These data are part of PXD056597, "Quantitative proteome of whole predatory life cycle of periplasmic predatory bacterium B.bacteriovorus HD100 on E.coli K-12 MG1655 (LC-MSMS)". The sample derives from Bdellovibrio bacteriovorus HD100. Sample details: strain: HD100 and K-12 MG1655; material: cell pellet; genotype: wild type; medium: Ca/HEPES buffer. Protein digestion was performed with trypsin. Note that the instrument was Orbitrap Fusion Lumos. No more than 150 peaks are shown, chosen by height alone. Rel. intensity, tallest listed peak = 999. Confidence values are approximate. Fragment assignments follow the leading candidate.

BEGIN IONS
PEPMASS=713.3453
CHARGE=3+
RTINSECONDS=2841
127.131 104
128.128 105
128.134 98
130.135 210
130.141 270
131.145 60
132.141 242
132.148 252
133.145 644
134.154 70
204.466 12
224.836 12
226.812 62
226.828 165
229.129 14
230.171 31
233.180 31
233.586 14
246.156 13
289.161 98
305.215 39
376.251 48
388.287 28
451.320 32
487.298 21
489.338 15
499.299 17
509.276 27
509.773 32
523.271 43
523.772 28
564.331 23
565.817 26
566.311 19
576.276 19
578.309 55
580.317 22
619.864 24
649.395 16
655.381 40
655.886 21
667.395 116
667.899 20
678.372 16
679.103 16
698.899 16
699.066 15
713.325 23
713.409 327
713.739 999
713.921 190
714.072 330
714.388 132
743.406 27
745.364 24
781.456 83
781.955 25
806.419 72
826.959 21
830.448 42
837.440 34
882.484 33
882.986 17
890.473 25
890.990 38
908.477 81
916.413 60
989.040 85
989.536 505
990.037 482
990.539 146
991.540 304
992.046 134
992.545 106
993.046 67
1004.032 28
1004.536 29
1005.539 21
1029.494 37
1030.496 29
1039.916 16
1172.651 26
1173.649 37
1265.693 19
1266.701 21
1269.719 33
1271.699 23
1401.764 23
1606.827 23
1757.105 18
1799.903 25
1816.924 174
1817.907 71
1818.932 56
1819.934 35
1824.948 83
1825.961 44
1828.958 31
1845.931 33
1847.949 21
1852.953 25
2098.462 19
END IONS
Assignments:
  289.161 y2
  576.276 y5
  564.331 b3
  837.440 b5
  908.477 b6
  523.271 b7^2+
  916.413 y8-CH4SO
  1029.494 y9-CH4SO
  890.473 b6-H2O
  305.215 tag ion
  127.131 tag reporter
  128.128 tag reporter
  128.134 tag reporter
  130.135 tag reporter
  130.141 tag reporter
  131.145 tag reporter
  132.141 tag reporter
  132.148 tag reporter
  133.145 tag reporter
  134.154 tag reporter
  523.772 b7^2+ isotope
  1030.496 y9-CH4SO isotope
Candidates, best first:
- (+304.21)-TTGWSAHIM(+15.99)EQTADNR, probability 90%
Error: -2.0 ppm
Matched intensity: 29%
Backbone bonds with an ion: 6 of 15
Order not shown by the fragments: T1-G3, W4-S5, I8-Q11, T12-D14, N15-R16